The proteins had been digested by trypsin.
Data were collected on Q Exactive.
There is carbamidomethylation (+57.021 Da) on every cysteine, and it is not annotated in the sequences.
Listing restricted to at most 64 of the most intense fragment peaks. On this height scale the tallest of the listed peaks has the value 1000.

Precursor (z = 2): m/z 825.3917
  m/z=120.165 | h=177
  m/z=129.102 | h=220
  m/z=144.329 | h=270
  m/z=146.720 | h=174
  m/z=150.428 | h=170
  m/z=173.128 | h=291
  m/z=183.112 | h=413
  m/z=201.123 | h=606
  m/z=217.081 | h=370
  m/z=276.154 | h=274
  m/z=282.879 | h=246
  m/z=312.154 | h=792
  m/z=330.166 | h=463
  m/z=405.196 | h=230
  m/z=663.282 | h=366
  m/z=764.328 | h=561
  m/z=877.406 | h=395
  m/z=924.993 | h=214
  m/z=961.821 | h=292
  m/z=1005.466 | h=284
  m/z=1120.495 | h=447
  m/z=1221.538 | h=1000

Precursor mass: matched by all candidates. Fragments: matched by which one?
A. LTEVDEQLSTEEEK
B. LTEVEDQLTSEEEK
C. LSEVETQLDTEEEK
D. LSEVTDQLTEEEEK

D
Tally of matched b and y ions: 2 for A, 2 for B, 5 for C and 10 for D.

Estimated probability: 99%
Marked peaks: y1-18 = 129.10; a2 = 173.13; b2-18 = 183.11; b2 = 201.12; internal-SE = 217.08; y2 = 276.15; b3-18 = 312.15; b3 = 330.17; y3 = 405.20; y5 = 663.28; y6 = 764.33; y7 = 877.41; y8 = 1005.47; y9 = 1120.50; y10 = 1221.54